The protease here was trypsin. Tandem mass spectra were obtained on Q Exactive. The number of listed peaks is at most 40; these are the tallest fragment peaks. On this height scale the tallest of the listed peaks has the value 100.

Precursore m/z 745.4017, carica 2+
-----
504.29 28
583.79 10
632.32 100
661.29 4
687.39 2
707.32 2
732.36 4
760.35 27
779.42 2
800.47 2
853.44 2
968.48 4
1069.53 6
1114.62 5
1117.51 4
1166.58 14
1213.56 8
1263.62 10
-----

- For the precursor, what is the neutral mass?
  From (m/z − 1.00728) × 2 we get 1488.789 Da.

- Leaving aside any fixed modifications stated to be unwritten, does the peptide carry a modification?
  Modifications to report: none.

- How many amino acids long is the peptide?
  It has 13 residues.

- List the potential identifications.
  LLPPTDSYVPPYK
Probability: 0.99

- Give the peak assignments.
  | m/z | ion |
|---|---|
| 504.29 | y4 |
| 853.44 | y7 |
| 968.48 | y8 |
| 1069.53 | y9 |
| 1166.58 | y10 |
| 583.79 | y10^2 |
| 1263.62 | y11 |
| 632.32 | y11^2 |
| 661.29 | int PPTDSY |

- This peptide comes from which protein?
  PsbP domain-containing protein 5, chloroplastic (PPD5, P82715), residues 279 to 291; number of other genes with the same peptide: 1.